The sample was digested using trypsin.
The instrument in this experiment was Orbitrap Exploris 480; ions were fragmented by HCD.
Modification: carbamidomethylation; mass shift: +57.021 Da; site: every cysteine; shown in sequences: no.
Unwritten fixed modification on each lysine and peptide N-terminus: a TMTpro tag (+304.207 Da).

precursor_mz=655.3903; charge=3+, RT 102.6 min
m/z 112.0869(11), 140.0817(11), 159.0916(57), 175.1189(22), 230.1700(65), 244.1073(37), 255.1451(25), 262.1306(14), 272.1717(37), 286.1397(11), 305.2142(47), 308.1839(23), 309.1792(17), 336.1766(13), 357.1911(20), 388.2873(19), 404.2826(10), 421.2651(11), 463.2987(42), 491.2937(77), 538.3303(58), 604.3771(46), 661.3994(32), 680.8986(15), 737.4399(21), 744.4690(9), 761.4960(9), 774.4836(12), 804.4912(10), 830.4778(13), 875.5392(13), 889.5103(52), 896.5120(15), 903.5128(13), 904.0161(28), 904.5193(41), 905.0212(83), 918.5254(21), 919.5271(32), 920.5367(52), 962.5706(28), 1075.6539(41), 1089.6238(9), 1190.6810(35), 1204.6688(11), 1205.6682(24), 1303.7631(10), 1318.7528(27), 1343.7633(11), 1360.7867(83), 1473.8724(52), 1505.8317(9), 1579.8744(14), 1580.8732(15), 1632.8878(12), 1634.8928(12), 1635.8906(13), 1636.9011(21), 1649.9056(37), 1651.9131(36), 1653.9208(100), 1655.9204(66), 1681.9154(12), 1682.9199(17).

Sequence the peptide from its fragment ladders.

The precursor appears at m/z 655.3903 with charge 3+; its neutral mass is 1963.149 Da.

Here is the y series, read from the C-terminus and starting from water plus a proton (19.018):
y1 175.1189: +156.1011 = R
y2 272.1717: +97.0528 = P
y4 761.4960: +489.3243 = a gap that could be G + K(+304.21)
y5 875.5392: +114.0432 = N
y6 962.5706: +87.0314 = S
y7 1075.6539: +113.0833 = L/I
y8 1190.6810: +115.0271 = D
y9 1303.7631: +113.0821 = L/I
y10 1360.7867: +57.0236 = G
y11 1473.8724: +113.0857 = L/I
Difference between MH+ and the last y ion: 490.28 = W with the terminal +304.21

b series, N-terminal residue first, counted from a proton (1.007):
b1 491.2937: +490.2864 = W with the terminal +304.21
b2 604.3771: +113.0834 = L/I
b3 661.3994: +57.0223 = G
b4 774.4836: +113.0842 = L/I
b5 889.5103: +115.0267 = D
b7 1089.6238: +200.1135 = a gap that could be L/I + S, or T + V

Result: WLGLDLSN[489.3243 Da]PR, incomplete where a mass is shown. Any L could be I.

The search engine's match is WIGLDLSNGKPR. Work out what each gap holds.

GK(tmtpro) weighs 489.324, for the gap of 489.3243.
The peptide's calculated mass is 1963.150 Da.

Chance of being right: 99%
Ions assigned: 175.1189: y1, 272.1717: y2, 761.4960: y4, 875.5392: y5, 962.5706: y6, 1075.6539: y7, 538.3303: y7²⁺, 1190.6810: y8, 1303.7631: y9, 1360.7867: y10, 680.8986: y10²⁺, 1473.8724: y11, 737.4399: y11²⁺, 491.2937: b1, 604.3771: b2, 661.3994: b3, 774.4836: b4, 889.5103: b5, 1089.6238: b7, 255.1451: y2-NH3, 744.4690: y4-NH3, 1343.7633: y10-NH3, 463.2987: a1, 286.1397: int GLD, 112.0869: immonium R-NH3, 159.0916: immonium W, 305.2142: intact tag